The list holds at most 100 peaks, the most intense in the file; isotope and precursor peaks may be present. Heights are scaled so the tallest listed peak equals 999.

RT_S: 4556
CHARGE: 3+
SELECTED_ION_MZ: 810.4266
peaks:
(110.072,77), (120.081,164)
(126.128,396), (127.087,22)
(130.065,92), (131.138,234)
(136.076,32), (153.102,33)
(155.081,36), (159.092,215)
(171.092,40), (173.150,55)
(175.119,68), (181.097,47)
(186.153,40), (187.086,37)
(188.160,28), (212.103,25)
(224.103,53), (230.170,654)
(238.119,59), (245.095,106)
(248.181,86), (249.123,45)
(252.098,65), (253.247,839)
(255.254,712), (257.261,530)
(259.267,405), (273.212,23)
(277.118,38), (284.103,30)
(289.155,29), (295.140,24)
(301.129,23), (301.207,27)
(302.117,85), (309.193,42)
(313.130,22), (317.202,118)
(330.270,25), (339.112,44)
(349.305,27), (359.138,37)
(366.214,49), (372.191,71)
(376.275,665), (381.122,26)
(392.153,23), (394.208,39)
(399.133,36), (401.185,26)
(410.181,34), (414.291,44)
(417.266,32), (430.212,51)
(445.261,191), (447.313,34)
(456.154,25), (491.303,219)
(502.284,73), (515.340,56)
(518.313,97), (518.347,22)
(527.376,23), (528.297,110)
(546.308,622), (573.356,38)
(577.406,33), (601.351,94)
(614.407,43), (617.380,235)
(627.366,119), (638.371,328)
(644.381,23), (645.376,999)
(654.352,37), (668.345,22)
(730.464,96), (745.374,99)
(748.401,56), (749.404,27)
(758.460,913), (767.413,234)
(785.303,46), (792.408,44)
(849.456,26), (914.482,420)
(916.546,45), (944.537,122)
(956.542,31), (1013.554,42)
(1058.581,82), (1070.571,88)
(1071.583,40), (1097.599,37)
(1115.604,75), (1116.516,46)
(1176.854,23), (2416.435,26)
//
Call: [TMT6plex]-SQTVIWNGPM[Oxidation]GVFEFDK[TMT6plex]
P(correct): 0.99
Molecular formula: C106[13C]8H171N23[15N]2O31S; Calculated mass: 2428.2503 Da; Mass error: +3.2 ppm; Explained intensity: 62%; Backbone bonds with an ion: 15 of 16; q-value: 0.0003; Protein match: Phosphoglycerate kinase (KIW84_010284, A0A9D5BBA5); Observed mass: 2428.258 Da
Marked peaks:
* 120.081 = imm F
* 126.128 = reporter
* 127.087 = internal GP-CO
* 131.138 = reporter
* 155.081 = internal GP
* 159.092 = imm W
* 230.170 = whole tag
* 245.095 = internal PM[Oxidation]
* 249.123 = internal FE-CO
* 277.118 = internal FE
* 301.129 = internal WN
* 302.117 = internal GPM[Oxidation]
* 317.202 = b1
* 359.138 = internal GPM[Oxidation]G
* 376.275 = y1
* 401.185 = internal PM[Oxidation]GV
* 417.266 = a2
* 445.261 = b2
* 491.303 = y2
* 518.313 = a3
* 528.297 = b3-H2O
* 546.308 = b3
* 617.380 = a4
* 627.366 = b4-H2O
* 638.371 = y3
* 645.376 = b4
* 730.464 = a5
* 749.404 = y4-H2O
* 758.460 = b5
* 767.413 = y4
* 914.482 = y5
* 916.546 = a6
* 944.537 = b6
* 1013.554 = y6
* 1058.581 = b7
* 1070.571 = y7
* 1071.583 = y7 isotope
* 1097.599 = b8-H2O
* 1115.604 = b8

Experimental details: Material from Lathyrus oleraceus subsp. oleraceus was analysed. Sample conditions: material: seed protein isolate. Protein cleavage by trypsin. The mass spectrometer was Q Exactive.